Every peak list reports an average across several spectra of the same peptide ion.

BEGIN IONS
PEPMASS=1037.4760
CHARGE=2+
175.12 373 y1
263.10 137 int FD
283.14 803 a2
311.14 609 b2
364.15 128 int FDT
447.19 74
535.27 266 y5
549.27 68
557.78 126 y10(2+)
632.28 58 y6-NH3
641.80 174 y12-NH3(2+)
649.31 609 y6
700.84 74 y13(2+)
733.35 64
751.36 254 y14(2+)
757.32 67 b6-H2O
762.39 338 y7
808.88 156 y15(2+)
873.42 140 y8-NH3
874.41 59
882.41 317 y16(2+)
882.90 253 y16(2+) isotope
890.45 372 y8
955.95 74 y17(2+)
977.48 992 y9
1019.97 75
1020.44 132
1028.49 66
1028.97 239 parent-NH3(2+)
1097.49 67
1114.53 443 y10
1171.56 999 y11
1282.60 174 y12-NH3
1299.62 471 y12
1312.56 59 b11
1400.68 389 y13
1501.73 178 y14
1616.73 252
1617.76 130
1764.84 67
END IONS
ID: YFFDTTQGHSQINGCTVR
Confidence: secure
Elemental formula: C90H132N26O29S | Monoisotopic mass: 2072.9374 Da | Explained intensity: 90% | From protein: Tryptophanase (tnaA, P0A853) | Protein's organism: Escherichia coli

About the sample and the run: The biological material was derived from Escherichia coli. The fragments were produced by HCD.